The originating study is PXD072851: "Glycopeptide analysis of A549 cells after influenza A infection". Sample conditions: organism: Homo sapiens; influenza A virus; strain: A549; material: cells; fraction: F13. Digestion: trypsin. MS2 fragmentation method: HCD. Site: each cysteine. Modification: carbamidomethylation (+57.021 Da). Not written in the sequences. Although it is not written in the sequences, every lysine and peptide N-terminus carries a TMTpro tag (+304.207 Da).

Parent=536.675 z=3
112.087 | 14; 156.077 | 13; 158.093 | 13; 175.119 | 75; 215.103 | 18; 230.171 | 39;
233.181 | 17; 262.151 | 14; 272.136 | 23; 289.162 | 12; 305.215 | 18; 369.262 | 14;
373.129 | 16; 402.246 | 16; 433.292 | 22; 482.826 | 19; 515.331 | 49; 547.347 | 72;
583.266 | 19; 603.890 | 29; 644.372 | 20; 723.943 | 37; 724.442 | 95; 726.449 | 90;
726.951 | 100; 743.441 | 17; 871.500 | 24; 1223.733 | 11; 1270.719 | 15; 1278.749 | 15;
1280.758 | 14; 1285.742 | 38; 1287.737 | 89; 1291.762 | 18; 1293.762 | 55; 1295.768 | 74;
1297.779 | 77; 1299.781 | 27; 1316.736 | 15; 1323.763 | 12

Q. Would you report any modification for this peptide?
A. No modification to report.

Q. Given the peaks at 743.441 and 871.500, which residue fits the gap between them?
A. The gap equals 128.059 and corresponds to glutamine (Q), which has a residue mass of 128.059.

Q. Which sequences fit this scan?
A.
1) KQVEILNR | 0.99

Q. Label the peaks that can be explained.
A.
y1: 175.119
b4++: 547.347
y4: 515.331
b5++: 603.890
y7: 871.500
y2-NH3: 272.136
b2++: 433.292
y5: 644.372
b3++: 482.826
intact tag: 305.215
y6: 743.441
y3: 402.246
imm(R-NH3): 112.087
b1++: 369.262
y1-NH3: 158.093
y2: 289.162

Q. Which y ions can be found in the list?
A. y1, y2, y3, y4, y5, y6 and y7.

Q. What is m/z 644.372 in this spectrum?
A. For m/z 644.372, the assignment is y5: the last 5 residues (EILNR), charge 1+.

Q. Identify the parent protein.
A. Epoxide hydrolase 1 (EPHX1, P07099, Homo sapiens), residues 105 to 112.